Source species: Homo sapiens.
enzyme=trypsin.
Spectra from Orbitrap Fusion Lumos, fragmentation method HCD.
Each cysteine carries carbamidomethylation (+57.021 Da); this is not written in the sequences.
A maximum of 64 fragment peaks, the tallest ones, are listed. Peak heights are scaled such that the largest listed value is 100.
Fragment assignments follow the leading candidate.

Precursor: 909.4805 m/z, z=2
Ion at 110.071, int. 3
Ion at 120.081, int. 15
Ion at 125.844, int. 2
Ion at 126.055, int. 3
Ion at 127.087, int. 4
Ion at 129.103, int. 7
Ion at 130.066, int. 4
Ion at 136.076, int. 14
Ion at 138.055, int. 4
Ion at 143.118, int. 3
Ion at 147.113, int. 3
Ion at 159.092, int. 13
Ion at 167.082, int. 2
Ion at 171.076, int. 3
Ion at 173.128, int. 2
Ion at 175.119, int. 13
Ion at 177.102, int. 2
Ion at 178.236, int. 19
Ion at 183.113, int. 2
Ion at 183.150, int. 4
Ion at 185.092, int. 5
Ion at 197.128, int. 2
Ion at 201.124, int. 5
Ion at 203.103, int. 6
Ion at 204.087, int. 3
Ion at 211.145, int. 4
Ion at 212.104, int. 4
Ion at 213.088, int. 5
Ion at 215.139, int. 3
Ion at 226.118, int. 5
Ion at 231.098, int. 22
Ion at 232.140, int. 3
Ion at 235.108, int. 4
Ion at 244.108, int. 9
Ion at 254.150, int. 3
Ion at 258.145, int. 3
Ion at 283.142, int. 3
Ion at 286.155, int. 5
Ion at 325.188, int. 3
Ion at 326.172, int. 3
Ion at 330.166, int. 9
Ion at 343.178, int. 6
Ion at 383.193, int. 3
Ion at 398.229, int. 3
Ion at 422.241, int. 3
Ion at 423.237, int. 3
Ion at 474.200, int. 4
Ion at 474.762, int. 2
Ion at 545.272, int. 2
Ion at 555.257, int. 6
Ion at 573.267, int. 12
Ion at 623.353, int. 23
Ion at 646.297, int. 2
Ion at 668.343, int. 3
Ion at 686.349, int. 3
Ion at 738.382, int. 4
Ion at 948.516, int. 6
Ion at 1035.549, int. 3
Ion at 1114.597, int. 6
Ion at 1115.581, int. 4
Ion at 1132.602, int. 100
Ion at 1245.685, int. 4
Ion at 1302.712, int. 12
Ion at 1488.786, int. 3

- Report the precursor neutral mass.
  1816.946 Da, which is the difference m/z − 1.00728 multiplied by 2.

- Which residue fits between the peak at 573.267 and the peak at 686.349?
  Observed difference: 113.082. Matching residue: leucine or isoleucine (L/I). Residue mass: 113.084.

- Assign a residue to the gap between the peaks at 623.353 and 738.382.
  The separation is 115.029, consistent with aspartate (D) at residue mass 115.027.

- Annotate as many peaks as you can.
  175.119 -> y1, 423.237 -> y3, 623.353 -> y5, 738.382 -> y6, 948.516 -> y8, 474.762 -> y8²⁺, 1035.549 -> y9, 1132.602 -> y10, 1245.685 -> y11, 1302.712 -> y12, 1488.786 -> y13, 231.098 -> b2, 330.166 -> b3, 573.267 -> b5, 686.349 -> b6, 1114.597 -> y10-H2O, 1115.581 -> y10-NH3, 213.088 -> b2-H2O, 555.257 -> b5-H2O, 668.343 -> b6-H2O, 203.103 -> a2, 545.272 -> a5, 167.082 -> int(PS-H2O), 173.128 -> int(TV-CO), 183.113 -> int(TV-H2O), 183.150 -> int(IP-CO), 185.092 -> int(PS), 201.124 -> int(TV), 211.145 -> int(IP), 244.108 -> int(WG), 286.155 -> int(VW), 326.172 -> int(PID), 343.178 -> int(VWG), 120.081 -> imm. F, 159.092 -> imm. W

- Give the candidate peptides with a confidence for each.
  TEVWGIPSPIDTVFTR
Match confidence: 0.99
Other candidates: none found

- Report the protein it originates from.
  Proteoglycan 4 (PRG4, Q92954), residues 1186 to 1201.

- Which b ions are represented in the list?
  b2, b3, b5 and b6.